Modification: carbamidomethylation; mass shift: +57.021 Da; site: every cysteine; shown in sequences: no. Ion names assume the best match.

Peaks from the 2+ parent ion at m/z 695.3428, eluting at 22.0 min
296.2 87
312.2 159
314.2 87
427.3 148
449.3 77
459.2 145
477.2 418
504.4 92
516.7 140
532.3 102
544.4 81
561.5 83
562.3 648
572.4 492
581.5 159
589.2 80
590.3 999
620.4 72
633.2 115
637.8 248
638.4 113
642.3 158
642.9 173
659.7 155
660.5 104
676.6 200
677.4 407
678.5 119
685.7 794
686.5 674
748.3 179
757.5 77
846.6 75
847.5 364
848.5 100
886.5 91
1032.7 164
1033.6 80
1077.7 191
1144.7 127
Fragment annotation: 504.4: y4, 633.2: y5 +E, 748.3: y6 +D, 847.5: y7 +V, 1032.7: y9 +GK, 516.7: y9^2+, 581.5: y10^2+ +E, 637.8: y11^2+ +L, 642.3: b6, 757.5: b7 +D, 886.5: b8 +E, 1144.7: b10 +EQ[+0.9840], 848.5: y7 13C, 1033.6: y9 13C
Possible identities:
1. DLEGKVDEEQ[+0.9840]VK 95%
Protein: Chaperone protein DnaK (dnaK, P17820) | Protein positions: 522-533 | Precursor neutral mass: 1388.671 Da

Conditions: Taxon: Bacillus subtilis subsp. subtilis str. 168. Enzyme used for proteolysis: trypsin. For these spectra the fragmentation method was CID. Fragment m/z values are accurate only to about 0.5.